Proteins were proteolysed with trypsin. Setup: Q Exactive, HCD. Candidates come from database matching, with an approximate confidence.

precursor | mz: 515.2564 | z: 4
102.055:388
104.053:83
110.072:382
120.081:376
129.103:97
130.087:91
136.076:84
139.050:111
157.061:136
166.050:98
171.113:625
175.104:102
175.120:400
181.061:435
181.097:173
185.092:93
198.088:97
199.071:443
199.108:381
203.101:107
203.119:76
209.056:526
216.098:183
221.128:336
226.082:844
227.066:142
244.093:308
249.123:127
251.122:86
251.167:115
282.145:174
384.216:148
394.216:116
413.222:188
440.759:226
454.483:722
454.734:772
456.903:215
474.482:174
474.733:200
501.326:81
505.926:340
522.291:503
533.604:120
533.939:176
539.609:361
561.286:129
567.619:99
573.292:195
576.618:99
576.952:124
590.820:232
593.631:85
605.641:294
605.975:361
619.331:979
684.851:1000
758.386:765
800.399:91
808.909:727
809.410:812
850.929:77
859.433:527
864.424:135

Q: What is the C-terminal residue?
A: Arginine (R).

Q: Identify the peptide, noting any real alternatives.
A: ENPTTFMGHYLHEVARR
Estimated confidence: very strong

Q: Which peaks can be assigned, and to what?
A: y(1) +R 175.120 | y(4) +VAR 501.326 | y(4)²⁺ 251.167 | y(6)²⁺ +HE 384.216 | y(7)²⁺ +L 440.759 | y(8)²⁺ +Y 522.291 | y(9)²⁺ +H 590.820 | y(9)³⁺ 394.216 | y(10)²⁺ +G 619.331 | y(10)³⁺ 413.222 | y(11)²⁺ +M 684.851 | y(11)³⁺ 456.903 | y(12)²⁺ +F 758.386 | y(12)³⁺ 505.926 | y(13)²⁺ +T 808.909 | y(13)³⁺ 539.609 | y(14)²⁺ +T 859.433 | y(14)³⁺ 573.292 | y(15)³⁺ +P 605.641 | y(15)⁴⁺ 454.483 | b(2) +EN 244.093 | y(13)-NH3²⁺ 800.399 | b(2)-H2O 226.082 | b(2)-NH3 227.066 | a(1) 102.055 | a(2) 216.098 | int VA 171.113 | int PT-H2O 181.097 | int TT-H2O 185.092 | int PT 199.108 | int TT 203.101 | int TF-CO 221.128 | int TF 249.123 | imm. M 104.053 | imm. H 110.072 | imm. F 120.081 | imm. Y 136.076 | y(15)⁴⁺+i 454.734 | y(15)³⁺+i 605.975 | y(13)²⁺+i 809.410